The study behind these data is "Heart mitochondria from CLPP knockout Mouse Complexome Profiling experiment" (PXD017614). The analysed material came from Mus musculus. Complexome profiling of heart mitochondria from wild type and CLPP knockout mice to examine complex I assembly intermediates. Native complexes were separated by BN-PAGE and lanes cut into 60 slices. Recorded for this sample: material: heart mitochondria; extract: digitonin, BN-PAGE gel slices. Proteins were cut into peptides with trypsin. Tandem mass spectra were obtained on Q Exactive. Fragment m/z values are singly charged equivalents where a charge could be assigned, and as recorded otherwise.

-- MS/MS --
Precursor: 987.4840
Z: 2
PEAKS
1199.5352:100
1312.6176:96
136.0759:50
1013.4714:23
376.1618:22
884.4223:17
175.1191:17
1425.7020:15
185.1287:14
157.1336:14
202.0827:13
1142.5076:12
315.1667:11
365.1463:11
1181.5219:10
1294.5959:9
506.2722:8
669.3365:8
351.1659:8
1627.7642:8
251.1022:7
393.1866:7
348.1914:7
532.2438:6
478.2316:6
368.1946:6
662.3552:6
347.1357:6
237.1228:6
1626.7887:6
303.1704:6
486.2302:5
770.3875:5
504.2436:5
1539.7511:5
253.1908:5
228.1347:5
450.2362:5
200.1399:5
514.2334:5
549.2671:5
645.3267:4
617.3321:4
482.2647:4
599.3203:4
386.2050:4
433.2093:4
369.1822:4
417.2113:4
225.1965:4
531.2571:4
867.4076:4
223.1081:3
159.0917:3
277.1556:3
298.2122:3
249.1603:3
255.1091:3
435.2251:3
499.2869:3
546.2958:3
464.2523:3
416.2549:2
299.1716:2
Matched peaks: y1 +R (175.1191) | y2 +W(diox) (393.1866) | y3 +L (506.2722) | y4 +Y (669.3365) | y5 +T (770.3875) | y6 +N (884.4223) | y7 +E (1013.4714) | y8 +E (1142.5076) | y9 +G (1199.5352) | y10 +L (1312.6176) | y11 +I (1425.7020) | y12 +N (1539.7511) | y13 +S (1626.7887) | b2 +AL (185.1287) | b3 +Y (348.1914) | b4 +S (435.2251) | b5 +N (549.2671) | b6 +I (662.3552) | y2-NH3 (376.1618) | y6-NH3 (867.4076) | y9-H2O (1181.5219) | y10-H2O (1294.5959) | b4-H2O (417.2113) | b5-H2O (531.2571) | b5-NH3 (532.2438) | b6-NH3 (645.3267) | a2 (157.1336) | internal-NI-CO (200.1399) | internal-SN (202.0827) | internal-YS-CO (223.1081) | internal-NI (228.1347) | internal-LY-CO (249.1603) | internal-YS (251.1022) | internal-LY (277.1556) | internal-SNI (315.1667) | internal-YSN-H2O (347.1357) | internal-YSN (365.1463) | internal-LYSN (478.2316) | imm Y (136.0759) | imm W (159.0917)
Top candidate: ALYSNILGEENTYLW(diox)R
Confidence in the match: 0.90
Monoisotopic mass: 1972.9531 Da
Intensity explained: 84%
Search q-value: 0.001
Protein's organism: Mus musculus